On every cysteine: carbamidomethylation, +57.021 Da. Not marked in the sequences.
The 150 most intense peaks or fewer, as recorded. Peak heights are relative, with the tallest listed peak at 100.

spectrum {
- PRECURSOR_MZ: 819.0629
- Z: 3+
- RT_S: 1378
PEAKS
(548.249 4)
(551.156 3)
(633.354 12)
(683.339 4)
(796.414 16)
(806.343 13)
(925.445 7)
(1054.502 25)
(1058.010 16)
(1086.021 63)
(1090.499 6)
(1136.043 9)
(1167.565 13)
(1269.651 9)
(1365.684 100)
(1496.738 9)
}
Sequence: ANVGGGSSSNKMPTLEEYGTNLTK
Estimated confidence: good
Modifications: none
Chemical formula: C102H167N29O39S
Error: -1.1 ppm
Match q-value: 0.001
Neutral mass: 2454.167 Da
Peptide ends: one end was not made by the enzyme
Residues whose order the peaks leave open: A1-V3, G4-K11, P13-T14, G19-K24
Ions assigned: 633.354: y6; 683.339: y12++; 796.414: y7; 925.445: y8; 1054.502: y9; 1086.021: y21++; 1090.499: b12; 1167.565: y10; 1365.684: y12; 1496.738: y13

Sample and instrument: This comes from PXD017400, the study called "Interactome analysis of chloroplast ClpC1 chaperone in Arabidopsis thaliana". In terms of species, the sample is from Arabidopsis thaliana. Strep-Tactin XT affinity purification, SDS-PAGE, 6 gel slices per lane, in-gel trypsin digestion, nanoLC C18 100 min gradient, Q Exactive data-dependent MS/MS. Sample conditions: material: rosette leaf, StrepTactin affinity eluate. Digestion was done with trypsin. Instrument of acquisition: Q Exactive.